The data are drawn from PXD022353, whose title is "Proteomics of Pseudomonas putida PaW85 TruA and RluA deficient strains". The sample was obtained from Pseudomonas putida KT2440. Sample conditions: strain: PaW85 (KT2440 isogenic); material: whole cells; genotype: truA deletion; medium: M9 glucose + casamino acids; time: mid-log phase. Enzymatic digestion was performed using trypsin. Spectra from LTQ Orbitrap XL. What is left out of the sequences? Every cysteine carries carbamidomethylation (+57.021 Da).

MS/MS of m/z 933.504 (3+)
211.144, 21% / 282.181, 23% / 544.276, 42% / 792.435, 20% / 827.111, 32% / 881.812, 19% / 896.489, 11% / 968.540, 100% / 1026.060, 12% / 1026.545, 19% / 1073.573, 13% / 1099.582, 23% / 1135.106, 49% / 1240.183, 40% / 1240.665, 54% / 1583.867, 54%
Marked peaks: 1073.573 [y10]; 1583.867 [y15]; 792.435 [y15^2]; 968.540 [y19^2]; 1026.060 [y20^2 +D]; 1099.582 [y21^2 +F]; 1135.106 [y22^2 +A]; 1240.183 [y24^2 +PI]; 211.144 [internal PI]; 282.181 [internal PIA]; 544.276 [internal PIAFD]
Rank 1: GVYPIAFDPAALPADKVSQAAVDELLK - 45%; else GVYPIAFDPAALPADKVSQAAVDELIK - 45%
The sequence fits with Ile and with Leu.
Measured neutral mass: 2797.490 Da